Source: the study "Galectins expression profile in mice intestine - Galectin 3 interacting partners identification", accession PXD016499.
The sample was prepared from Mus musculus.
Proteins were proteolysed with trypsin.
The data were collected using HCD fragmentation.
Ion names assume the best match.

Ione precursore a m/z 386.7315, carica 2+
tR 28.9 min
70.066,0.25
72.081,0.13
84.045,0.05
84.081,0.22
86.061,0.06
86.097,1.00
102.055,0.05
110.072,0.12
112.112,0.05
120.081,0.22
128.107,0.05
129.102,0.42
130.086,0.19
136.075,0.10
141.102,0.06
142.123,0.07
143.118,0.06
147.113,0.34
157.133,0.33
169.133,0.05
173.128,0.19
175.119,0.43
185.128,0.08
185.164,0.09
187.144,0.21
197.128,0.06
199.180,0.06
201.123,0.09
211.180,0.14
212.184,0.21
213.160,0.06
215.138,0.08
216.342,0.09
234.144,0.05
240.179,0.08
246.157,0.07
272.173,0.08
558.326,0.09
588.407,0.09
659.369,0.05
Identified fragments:
| m/z | ion |
|---|---|
| 70.066 | immonium P |
| 84.081 | immonium K-17 |
| 86.097 | immonium L/I |
| 129.102 | y1-18 |
| 130.086 | y1-17 |
| 147.113 | y1 |
| 187.144 | a2 |
| 197.128 | b2-18 |
| 215.138 | b2 |
| 234.144 | y2 |
| 558.326 | y6 |
| 659.369 | y7 |
Hits: {"LTGPGLSK": "firm, 99%"}
Modifications: none
Theoretical neutral mass: 771.4491 Da
Error: -0.8 ppm
Intensity explained: 48%
Backbone bonds with an ion: 4 of 7
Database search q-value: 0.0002
From protein: Marginal zone B- and B1-cell-specific protein (Mzb1, Q9D8I1)
Organism: Mus musculus
Neutral mass: 771.448 Da